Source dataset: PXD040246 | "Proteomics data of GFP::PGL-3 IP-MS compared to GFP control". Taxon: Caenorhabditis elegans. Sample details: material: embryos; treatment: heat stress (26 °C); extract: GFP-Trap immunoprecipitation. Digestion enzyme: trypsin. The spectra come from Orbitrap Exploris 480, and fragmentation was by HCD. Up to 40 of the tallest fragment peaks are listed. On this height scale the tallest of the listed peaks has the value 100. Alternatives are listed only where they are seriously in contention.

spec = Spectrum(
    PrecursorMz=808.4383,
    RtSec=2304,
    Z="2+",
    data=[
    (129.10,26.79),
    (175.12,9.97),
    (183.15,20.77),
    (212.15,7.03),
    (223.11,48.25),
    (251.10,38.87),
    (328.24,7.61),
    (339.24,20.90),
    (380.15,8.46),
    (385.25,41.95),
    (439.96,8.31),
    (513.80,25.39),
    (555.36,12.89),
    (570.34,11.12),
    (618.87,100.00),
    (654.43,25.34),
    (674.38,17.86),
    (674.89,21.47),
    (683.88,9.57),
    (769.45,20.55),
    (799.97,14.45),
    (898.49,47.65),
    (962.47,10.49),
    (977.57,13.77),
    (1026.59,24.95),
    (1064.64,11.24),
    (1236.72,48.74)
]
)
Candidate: SYEPLKEDVAVPIR
Reliability: almost certain, 99%
Modifications: none | Theoretical neutral mass: 1614.8617 Da | Cleavages seen: 10 of 13 | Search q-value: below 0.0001 | Species: Caenorhabditis elegans | Observed mass: 1614.862 Da | Order taken from the database: S1-Y2, A10-V11, P12-I13
Peaks accounted for:
- 175.12: y1
- 223.11: a2
- 251.10: b2
- 339.24: internal PLK
- 380.15: b3
- 385.25: y3
- 513.80: y9++
- 555.36: y5
- 570.34: y10++
- 618.87: y11++
- 654.43: y6
- 674.38: y12-H2O++
- 674.89: y12-H2O++ isotope
- 769.45: y7
- 898.49: y8
- 1026.59: y9
- 1236.72: y11